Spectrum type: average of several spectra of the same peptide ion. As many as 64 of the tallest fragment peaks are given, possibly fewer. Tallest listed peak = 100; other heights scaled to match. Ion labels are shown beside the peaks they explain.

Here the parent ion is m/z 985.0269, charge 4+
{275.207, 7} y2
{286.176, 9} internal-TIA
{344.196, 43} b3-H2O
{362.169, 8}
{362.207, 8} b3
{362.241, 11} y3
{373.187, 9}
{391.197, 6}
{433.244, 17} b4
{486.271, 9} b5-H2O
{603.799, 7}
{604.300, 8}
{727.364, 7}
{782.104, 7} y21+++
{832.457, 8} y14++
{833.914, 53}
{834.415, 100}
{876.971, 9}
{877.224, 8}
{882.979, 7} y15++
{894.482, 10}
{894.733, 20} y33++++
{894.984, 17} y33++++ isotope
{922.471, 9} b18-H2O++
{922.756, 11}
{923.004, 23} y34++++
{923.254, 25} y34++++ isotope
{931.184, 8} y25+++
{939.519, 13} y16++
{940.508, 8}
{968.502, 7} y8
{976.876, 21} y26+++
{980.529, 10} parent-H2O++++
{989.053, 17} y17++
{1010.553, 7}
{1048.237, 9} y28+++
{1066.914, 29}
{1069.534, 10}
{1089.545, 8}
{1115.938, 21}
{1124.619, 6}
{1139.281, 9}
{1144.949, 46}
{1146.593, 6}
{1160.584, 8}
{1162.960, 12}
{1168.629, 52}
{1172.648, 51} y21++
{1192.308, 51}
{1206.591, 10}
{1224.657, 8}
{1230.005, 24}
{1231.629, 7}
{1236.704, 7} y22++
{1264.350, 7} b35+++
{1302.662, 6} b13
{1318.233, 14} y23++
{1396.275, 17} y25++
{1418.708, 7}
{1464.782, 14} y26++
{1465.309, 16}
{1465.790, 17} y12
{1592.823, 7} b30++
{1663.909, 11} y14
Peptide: FTIAASFGN[Deamidated]VHGVYKPGNVVLTPTILRDSQEYVSKK [0.99]
Calculated monoisotopic mass: 3936.0785 Da | Cleavages seen: 19 of 35

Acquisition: The origin of the sample is Escherichia coli. Which fragmentation method? HCD.